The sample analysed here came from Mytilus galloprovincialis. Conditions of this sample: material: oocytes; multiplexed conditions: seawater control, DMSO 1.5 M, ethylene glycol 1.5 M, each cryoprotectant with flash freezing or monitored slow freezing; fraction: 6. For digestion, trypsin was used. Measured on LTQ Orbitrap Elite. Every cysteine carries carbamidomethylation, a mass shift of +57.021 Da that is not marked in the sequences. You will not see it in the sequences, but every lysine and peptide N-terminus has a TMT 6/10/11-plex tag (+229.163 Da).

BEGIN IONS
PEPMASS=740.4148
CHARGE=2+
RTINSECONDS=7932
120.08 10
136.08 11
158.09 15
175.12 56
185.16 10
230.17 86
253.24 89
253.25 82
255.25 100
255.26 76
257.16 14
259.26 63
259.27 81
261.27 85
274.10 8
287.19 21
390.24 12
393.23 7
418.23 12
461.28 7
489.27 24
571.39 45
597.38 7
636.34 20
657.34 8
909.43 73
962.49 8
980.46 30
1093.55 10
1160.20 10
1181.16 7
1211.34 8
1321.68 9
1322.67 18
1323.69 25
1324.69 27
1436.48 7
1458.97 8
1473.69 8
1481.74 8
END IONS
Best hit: GMAFTGDAILVR
Conf.: confident
Theoretical neutral mass: 1478.8118 Da
Precursor mass error: +2.2 ppm
Cleavages seen: 8 of 11
Protein match: Persulfide dioxygenase ETHE1, mitochondrial (MGAL_10B028563, A0A8B6D2Y8)
Location: 136-147
Taxon: Mytilus galloprovincialis
Fragment matches: 175.12 y1, 571.39 y5, 287.19 b1, 418.23 b2, 489.27 b3, 636.34 b4, 909.43 b7, 980.46 b8, 1093.55 b9, 158.09 y1-NH3, 257.16 y2-NH3, 390.24 a2, 461.28 a3, 274.10 internal TGD, 120.08 Imm-F, 230.17 tag ion